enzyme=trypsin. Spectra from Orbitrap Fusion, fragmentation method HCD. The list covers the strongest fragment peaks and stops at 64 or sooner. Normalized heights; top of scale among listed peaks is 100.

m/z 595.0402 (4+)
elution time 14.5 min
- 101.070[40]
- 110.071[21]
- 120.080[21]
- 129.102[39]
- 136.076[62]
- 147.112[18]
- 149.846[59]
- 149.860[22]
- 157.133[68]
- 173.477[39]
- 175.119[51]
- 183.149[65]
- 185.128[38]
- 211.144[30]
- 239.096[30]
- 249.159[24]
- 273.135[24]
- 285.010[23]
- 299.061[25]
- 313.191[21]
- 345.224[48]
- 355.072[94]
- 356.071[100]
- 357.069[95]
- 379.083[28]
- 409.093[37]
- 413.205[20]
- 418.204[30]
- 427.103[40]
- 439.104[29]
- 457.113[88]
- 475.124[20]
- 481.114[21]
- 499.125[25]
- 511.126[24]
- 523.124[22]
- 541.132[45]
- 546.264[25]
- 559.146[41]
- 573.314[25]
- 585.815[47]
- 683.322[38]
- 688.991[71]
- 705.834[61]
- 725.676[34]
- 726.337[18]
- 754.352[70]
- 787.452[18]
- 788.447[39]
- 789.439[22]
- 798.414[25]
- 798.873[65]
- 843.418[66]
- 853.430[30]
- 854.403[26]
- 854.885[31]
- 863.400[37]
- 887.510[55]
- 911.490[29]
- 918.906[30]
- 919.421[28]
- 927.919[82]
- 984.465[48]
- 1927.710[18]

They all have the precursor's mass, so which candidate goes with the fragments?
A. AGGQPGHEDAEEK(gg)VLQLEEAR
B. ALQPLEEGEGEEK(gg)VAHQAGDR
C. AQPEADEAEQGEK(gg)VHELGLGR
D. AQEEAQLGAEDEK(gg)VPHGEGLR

Choice B (ALQPLEEGEGEEK(gg)VAHQAGDR).

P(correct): 99%
Assignments: 927.919 is y16(2+) | 688.991 is y18(3+) | 754.352 is y7 | 157.133 is a2 | 798.873 is y14(2+) | 705.834 is y12(2+) | 175.119 is y1 | 984.465 is y17(2+) | 101.070 is immonium Q | 683.322 is y6 | 185.128 is b2 | 863.400 is y15(2+) | 854.885 is y15-NH3(2+) | 853.430 is y8 | 918.906 is y16-H2O(2+) | 418.204 is y4 | 546.264 is y5 | 110.071 is immonium H | 313.191 is b3